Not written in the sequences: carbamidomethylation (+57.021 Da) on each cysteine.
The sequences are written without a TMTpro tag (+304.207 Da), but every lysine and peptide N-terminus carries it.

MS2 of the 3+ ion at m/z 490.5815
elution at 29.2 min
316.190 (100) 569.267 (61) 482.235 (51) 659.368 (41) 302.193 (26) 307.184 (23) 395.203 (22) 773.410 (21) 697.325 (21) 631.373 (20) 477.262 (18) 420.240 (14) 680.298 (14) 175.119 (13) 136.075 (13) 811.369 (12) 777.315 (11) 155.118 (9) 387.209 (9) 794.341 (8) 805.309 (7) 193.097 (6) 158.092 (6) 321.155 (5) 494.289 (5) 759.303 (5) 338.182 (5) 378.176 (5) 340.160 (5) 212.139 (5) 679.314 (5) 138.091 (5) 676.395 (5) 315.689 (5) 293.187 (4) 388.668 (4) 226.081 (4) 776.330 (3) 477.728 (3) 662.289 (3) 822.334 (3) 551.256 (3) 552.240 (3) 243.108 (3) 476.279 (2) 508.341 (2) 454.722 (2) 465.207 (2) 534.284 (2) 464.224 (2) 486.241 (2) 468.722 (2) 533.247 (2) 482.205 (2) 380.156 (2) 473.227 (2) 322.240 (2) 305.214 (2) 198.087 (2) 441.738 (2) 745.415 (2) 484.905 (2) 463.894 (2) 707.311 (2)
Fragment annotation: 175.119 = y1; 338.182 = y2; 395.203 = y3; 482.235 = y4; 569.267 = y5; 697.325 = y6; 811.369 = y7; 420.240 = b1; 477.262 = b2; 659.368 = b4; 773.410 = b5; 158.092 = y1-NH3; 321.155 = y2-NH3; 378.176 = y3-NH3; 464.224 = y4-H2O; 465.207 = y4-NH3; 551.256 = y5-H2O; 552.240 = y5-NH3; 679.314 = y6-H2O; 680.298 = y6-NH3; 340.160 = y6-H2O 2+; 794.341 = y7-NH3; 631.373 = a4; 745.415 = a5; 484.905 = precursor-NH3 3+; 243.108 = internal NQ; 136.075 = imm(Y); 305.214 = cleaved tag
Peptide call: DGS(-h2o)LNQSSGYR [very likely]
Modified residues: dehydration on S3 | Chemical formula: C55[13C]7H97N17[15N]2O22 | Calculated mass: 1468.7231 Da | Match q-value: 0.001 | Protein: Tyrosine-protein kinase Fyn (FYN, P06241) | Position in protein: 19-29 | Taxon: Homo sapiens | Stretches of unproven order: S3-L4

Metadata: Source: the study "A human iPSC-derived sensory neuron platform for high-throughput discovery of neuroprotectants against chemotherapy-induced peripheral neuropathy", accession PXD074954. The origin of the sample is Homo sapiens. Sample details: run type: fraction series; extract: Fe-NTA phosphopeptide enrichment; fraction: 7. Proteolytic enzyme: trypsin. Spectra were recorded on Orbitrap Ascend using HCD fragmentation.